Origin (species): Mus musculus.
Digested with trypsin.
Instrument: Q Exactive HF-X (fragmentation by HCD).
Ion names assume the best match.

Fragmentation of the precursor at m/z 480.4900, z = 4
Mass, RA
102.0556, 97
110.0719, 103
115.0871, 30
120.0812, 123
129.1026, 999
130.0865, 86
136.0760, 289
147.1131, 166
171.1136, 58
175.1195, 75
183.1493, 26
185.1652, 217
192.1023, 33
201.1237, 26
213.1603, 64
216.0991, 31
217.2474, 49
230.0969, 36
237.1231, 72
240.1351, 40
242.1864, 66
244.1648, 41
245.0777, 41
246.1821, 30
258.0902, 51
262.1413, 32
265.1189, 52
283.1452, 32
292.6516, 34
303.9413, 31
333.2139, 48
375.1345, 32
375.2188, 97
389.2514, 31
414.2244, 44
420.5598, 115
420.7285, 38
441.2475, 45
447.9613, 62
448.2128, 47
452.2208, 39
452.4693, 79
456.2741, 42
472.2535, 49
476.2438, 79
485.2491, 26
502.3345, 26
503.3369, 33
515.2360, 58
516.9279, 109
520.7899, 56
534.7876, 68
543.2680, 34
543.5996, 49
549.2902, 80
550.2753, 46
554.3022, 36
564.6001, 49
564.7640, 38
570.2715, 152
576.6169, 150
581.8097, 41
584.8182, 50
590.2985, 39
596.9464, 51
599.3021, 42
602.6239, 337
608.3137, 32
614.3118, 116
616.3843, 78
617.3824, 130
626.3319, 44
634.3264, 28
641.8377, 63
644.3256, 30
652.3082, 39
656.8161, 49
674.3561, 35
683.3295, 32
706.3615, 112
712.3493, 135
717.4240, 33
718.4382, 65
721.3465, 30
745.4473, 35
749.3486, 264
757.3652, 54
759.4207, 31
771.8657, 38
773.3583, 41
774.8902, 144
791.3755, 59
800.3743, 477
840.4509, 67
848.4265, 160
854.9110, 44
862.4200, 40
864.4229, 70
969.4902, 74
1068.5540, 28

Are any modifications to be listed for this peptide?
Yes, it is modified: carbamidomethylation on C3 and carbamidomethylation on C9.

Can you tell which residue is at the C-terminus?
The residue is arginine (R).

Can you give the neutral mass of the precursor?
Take the m/z, subtract 1.00728, multiply what remains by 4, and you get 1917.931 Da.

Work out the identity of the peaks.
175.1195 is y1+ | 456.2741 is y7++ | 520.7899 is y8++ | 584.8182 is y9++ | 641.8377 is y10++ | 706.3615 is y11++ | 774.8902 is y12++ | 516.9279 is y12+++ | 854.9110 is y13++ | 570.2715 is y13+++ | 602.6239 is y14+++ | 452.2208 is y14++++ | 183.1493 is a2+ | 102.0556 is immonium E | 110.0719 is immonium H | 452.4693 is y14++++ isotope

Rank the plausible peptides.
- LPC(cam)HENQEC(cam)PRLPLR	99%